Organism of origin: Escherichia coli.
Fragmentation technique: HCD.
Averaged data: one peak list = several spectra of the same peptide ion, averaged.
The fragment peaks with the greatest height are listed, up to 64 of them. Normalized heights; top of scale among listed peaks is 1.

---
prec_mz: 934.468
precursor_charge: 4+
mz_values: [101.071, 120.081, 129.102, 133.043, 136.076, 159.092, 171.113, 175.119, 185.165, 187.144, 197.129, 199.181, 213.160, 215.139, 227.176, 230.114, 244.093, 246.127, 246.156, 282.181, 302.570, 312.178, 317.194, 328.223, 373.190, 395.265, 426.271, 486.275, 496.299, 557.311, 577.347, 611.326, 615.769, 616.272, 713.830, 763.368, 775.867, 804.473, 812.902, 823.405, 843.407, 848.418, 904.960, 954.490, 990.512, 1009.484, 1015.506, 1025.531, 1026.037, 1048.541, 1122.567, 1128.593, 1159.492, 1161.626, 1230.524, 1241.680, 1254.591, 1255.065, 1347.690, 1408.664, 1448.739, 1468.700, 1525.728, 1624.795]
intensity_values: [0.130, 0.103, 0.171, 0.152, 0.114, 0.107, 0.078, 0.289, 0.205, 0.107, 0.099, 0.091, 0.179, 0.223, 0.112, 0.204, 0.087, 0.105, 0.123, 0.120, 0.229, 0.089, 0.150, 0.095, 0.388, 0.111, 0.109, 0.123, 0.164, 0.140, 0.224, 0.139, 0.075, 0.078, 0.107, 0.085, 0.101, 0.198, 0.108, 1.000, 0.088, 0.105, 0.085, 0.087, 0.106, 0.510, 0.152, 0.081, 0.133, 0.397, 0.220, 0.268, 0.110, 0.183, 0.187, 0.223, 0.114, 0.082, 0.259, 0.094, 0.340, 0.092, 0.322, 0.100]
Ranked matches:
* VLC[Carbamidomethyl]IADDEQDALTQLAAVLAVGSQMLWPDDALHR | 0.99
Modifications: carbamidomethylation on C3
Residues the ladder does not order: V1-L2, D6-D10, L12-L15, S23-M25, P28-D29, A31-L32
Annotated peaks:
101.071  Imm-Q
133.043  Imm-C(cam)
159.092  Imm-W
171.113  internal AV
175.119  y1
185.165  a2
187.144  internal LT-CO
197.129  internal LT-H2O
213.160  b2
215.139  internal LT
230.114  internal TQ
244.093  internal QD
312.178  y2
373.190  b3
486.275  b4
496.299  y4
557.311  b5
611.326  y5
763.368  y13 2+
812.902  y14 2+
823.405  y7
848.418  y15 2+
904.960  y16 2+
954.490  y17 2+
1009.484  y8
1025.531  y19 2+
1026.037  y19 2+ isotope
1122.567  y9
1159.492  b10
1230.524  b11
1468.700  y12
1525.728  y13
1624.795  y14